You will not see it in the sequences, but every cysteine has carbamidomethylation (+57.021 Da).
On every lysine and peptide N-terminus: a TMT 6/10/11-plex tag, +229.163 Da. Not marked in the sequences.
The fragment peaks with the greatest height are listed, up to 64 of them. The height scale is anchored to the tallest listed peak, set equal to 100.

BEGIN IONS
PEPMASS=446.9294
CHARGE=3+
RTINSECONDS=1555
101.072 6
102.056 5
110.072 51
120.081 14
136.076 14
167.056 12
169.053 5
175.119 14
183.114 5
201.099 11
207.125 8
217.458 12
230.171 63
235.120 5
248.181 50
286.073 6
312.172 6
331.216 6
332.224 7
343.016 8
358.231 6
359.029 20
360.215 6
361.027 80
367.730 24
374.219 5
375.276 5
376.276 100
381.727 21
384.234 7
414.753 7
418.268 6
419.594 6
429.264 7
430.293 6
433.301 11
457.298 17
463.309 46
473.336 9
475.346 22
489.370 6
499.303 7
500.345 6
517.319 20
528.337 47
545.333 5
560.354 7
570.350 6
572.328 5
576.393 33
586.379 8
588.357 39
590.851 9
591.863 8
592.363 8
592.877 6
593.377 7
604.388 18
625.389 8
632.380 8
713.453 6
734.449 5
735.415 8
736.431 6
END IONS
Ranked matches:
1) SLSAM[Oxidation]EVK (prob. 99%)
Modified residues: oxidation on M5 | Molecular formula: C52[13C]8H105N11[15N]2O18S | Precursor error: +2.5 ppm | Protein: Alanine--tRNA ligase, cytoplasmic (Aars1, P50475) | Residues: 773-780 | Taxon: Rattus norvegicus | Neutral mass: 1337.766 Da | Residues the ladder does not order: S1-S3
Explained peaks: 102.056 imm E, 230.171 whole tag, 376.276 y1, 475.346 y2, 517.319 b3, 570.350 b4-18, 586.379 y3-18, 588.357 b4, 604.388 y3

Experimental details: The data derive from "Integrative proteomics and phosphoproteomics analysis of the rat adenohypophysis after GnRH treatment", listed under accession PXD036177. The sample was obtained from Rattus norvegicus. Experimental condition: material: adenohypophysis; multiplexed conditions: negative control and GnRH (gonadorelin) treated. The proteins were cleaved with trypsin. Acquisition: HCD on Q Exactive HF.